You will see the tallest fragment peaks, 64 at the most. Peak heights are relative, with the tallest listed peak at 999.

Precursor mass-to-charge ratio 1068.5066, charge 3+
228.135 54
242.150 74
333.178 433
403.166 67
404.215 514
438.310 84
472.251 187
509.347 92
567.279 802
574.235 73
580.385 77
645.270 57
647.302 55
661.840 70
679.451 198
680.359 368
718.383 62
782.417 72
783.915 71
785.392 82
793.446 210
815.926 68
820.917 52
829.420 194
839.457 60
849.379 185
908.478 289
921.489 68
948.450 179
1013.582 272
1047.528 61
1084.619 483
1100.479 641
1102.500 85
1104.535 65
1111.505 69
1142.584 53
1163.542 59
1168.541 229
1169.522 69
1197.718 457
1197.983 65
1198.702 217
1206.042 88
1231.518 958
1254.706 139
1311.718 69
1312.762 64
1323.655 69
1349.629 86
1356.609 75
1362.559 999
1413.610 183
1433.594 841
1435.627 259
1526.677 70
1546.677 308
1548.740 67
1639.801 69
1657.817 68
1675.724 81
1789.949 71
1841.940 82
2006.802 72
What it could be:
- KPVIAAVNGYALGGGC(+57.02)ELAM(+15.99)M(+15.99)C(+57.02)DIIYAGEK 0.90
Modified residues: carbamidomethylation on C16, oxidation on M20, oxidation on M21 and carbamidomethylation on C22; Formula: C138H223N35O44S4; Share of listed intensity explained: 62%; Cleavages seen: 19 of 29; Protein: Enoyl-CoA hydratase, mitochondrial (Echs1, Q8BH95); Residues: 128-157; Taxon: Mus musculus; Measured neutral mass: 3202.498 Da
Matched peaks:
- 228.14: int LGG
- 242.15: int AAV
- 333.18: y3
- 403.17: int C(+57.02)EL
- 404.22: y4
- 438.31: b4
- 509.35: b5
- 567.28: y5
- 580.39: b6
- 679.45: b7
- 680.36: y6
- 793.45: y7
- 820.92: b17-NH3++
- 829.42: b17++
- 908.48: y8
- 921.49: b19++
- 1013.58: b10
- 1084.62: b11
- 1197.72: b12
- 1206.04: b23++
- 1254.71: b13
- 1311.72: b14
- 1362.56: y11
- 1433.59: y12
- 1546.68: y13
- 1639.80: b17-H2O
- 1657.82: b17
- 1675.72: y14
- 1841.94: b19
- 2006.80: y18

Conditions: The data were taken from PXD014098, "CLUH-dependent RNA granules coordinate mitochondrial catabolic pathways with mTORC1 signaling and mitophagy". The sample analysed here came from Mus musculus. Peptides were generated by digestion with trypsin. The instrument was Q Exactive, and the fragmentation method was HCD.